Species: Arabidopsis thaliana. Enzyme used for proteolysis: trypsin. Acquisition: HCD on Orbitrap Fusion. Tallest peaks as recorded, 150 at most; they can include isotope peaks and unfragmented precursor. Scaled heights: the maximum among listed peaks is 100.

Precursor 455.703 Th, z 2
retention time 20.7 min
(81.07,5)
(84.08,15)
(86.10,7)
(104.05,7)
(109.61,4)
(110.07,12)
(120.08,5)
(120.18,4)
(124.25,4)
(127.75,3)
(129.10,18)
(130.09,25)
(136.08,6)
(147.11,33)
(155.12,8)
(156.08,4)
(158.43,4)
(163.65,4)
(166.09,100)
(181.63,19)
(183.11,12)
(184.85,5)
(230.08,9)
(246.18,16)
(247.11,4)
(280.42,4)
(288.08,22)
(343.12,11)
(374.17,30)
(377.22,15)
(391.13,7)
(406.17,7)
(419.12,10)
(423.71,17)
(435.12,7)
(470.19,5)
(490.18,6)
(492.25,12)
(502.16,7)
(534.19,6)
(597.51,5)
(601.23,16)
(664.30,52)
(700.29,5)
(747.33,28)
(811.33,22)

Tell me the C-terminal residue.
Lysine, symbol K.

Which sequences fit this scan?
VM[Oxidation]GDDMVK - 99%

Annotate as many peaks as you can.
664.30: y6, 147.11: y1, 374.17: y7-CH4SO++, 747.33: y7-CH4SO, 130.09: y1-NH3, 811.33: y7, 288.08: internal-GDD, 129.10: y1-H2O, 423.71: p-CH4SO++, 246.18: y2, 601.23: b6-CH4SO, 84.08: imm. K-NH3, 377.22: y3, 492.25: y4, 183.11: b2-CH4SO, 419.12: internal-GDDM, 406.17: y7++, 435.12: internal-M[Oxidation]GDD, 104.05: imm. M, 534.19: b5, 700.29: b7-CH4SO, 247.11: b2

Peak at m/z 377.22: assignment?
The m/z 377.22 peak is y3, meaning the last 3 residues (MVK), charge 1+.

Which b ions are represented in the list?
b2 and b5.

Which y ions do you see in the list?
y1, y2, y3, y4, y6 and y7.